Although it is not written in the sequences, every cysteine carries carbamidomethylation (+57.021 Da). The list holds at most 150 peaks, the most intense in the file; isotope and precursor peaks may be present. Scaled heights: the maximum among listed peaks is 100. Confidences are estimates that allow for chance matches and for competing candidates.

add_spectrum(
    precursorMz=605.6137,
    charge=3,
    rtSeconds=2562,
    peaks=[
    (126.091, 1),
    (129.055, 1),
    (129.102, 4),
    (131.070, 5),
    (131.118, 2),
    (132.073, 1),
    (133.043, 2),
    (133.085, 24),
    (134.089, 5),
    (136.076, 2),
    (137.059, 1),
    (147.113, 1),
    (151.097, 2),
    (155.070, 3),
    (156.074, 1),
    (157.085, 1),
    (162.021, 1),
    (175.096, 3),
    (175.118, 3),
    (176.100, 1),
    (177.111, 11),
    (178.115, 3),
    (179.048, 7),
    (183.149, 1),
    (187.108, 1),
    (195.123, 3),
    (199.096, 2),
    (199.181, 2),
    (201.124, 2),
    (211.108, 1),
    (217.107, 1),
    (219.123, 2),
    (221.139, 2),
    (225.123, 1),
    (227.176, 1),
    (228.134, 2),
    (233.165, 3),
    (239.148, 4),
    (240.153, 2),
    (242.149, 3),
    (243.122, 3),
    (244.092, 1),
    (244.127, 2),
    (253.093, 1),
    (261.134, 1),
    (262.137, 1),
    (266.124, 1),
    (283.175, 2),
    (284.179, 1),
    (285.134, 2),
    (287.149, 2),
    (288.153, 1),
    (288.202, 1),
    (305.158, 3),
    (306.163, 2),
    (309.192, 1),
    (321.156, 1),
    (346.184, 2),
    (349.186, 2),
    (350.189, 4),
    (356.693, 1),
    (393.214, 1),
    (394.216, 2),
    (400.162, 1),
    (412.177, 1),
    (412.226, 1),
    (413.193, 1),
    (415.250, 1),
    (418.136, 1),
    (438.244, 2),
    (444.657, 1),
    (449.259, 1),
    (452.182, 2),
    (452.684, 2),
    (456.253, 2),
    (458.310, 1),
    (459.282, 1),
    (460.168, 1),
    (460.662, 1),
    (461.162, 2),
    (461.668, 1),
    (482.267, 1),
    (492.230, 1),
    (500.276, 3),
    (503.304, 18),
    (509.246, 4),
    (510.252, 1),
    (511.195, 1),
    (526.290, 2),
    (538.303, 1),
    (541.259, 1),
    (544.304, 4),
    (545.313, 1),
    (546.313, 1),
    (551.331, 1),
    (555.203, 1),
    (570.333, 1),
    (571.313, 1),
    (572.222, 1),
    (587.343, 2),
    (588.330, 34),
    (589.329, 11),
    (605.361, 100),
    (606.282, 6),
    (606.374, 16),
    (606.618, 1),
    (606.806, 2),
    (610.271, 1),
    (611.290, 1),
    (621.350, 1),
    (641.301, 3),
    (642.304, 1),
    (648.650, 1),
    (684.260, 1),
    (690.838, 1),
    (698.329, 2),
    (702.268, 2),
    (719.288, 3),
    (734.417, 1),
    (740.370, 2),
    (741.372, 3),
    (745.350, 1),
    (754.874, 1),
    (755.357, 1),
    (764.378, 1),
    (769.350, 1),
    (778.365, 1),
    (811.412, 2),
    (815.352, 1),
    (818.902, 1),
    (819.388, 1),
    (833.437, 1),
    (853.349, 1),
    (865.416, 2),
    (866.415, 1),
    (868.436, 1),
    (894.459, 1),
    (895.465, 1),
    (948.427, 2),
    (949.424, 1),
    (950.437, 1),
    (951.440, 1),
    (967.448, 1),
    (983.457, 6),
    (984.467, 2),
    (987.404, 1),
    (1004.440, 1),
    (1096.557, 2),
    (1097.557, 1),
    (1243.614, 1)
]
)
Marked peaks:
* 179.048 = y1
* 572.222 = y4
* 719.288 = y5
* 1004.440 = y8
* 242.149 = b2
* 641.301 = b5
* 321.156 = b5^2+
* 740.370 = b6
* 811.412 = b7
* 868.436 = b8
* 983.457 = b9
* 492.230 = b9^2+
* 1096.557 = b10
* 1243.614 = b11
* 690.838 = b12^2+
* 754.874 = b13^2+
* 818.902 = b14^2+
* 418.136 = y3-NH3
* 555.203 = y4-NH3
* 702.268 = y5-NH3
* 815.352 = y6-NH3
* 987.404 = y8-NH3
* 225.123 = b2-NH3
* 509.246 = b4-NH3
* 133.043 = Imm-C(cam)
* 510.252 = b4-NH3 iso1
* 642.304 = b5 iso1
* 984.467 = b9 iso1
* 1097.557 = b10 iso1
Rank 1: LQFHDVAGDIFHQQC - confident, 99%
Calculated monoisotopic mass: 1813.8206 Da | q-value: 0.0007 | Protein match: Glucose-6-phosphate 1-dehydrogenase (G6PD, P11413) | Taxon: Homo sapiens | Cleavage: one end was not made by the enzyme

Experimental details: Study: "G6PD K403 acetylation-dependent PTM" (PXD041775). Sample species: Homo sapiens. The digestion used trypsin. Tandem mass spectra were obtained on Q Exactive by means of HCD fragmentation.